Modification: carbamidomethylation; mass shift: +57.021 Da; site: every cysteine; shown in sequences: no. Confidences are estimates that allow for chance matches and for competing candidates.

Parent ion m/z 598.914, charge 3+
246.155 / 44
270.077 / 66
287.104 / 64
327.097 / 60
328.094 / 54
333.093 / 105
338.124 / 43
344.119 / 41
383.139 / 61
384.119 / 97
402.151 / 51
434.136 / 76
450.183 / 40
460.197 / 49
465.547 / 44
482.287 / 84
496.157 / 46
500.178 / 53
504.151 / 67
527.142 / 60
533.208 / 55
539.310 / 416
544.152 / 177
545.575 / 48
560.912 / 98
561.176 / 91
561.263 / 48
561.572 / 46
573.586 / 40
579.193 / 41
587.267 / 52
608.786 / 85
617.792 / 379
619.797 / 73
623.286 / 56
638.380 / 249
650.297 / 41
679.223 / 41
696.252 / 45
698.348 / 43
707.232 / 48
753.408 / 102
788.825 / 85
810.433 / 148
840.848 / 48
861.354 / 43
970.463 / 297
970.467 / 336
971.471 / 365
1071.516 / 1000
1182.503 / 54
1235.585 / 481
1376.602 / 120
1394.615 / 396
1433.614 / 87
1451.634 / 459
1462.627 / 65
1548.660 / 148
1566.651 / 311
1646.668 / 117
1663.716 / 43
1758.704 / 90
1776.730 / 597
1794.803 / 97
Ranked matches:
  GGNDGCYTCGDVGHVAR (prob. 0.99)
Monoisotopic mass: 1793.7210 Da; Matched intensity: 61%; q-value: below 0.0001; Source protein: Cold shock protein 1 (CSP1, O65639); Protein positions: 161-177; Species: Arabidopsis thaliana; Measured neutral mass: 1793.720 Da; Stretches of unproven order: H14-V15, A16-R17
Annotation: {"y(2)": 246.155, "internal GND": 287.104, "b(4)-NH3": 327.097, "b(4)": 344.119, "b(5)-H2O": 383.139, "b(5)-NH3": 384.119, "internal TCGD": 434.136, "y(4)": 482.287, "internal DGCY": 496.157, "y(5)": 539.310, "b(6)-NH3": 544.152, "b(6)": 561.176, "y(11)-H2O++": 608.786, "y(11)++": 617.792, "y(6)": 638.380, "y(7)": 753.408, "y(8)": 810.433, "y(15)++": 840.848, "y(9)": 970.463, "y(9) 13C": 971.471, "y(10)": 1071.516, "y(12)-H2O": 1376.602, "y(12)": 1394.615, "y(13)-H2O": 1433.614, "y(13)": 1451.634, "y(14)-H2O": 1548.660, "y(14)": 1566.651}

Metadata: The sample was obtained from Arabidopsis thaliana. Sample details: material: seedlings; time: 10 days; extract: anti-GFP immunoprecipitation. enzyme=trypsin. Fragment spectra were generated by CID and measured on timsTOF Pro.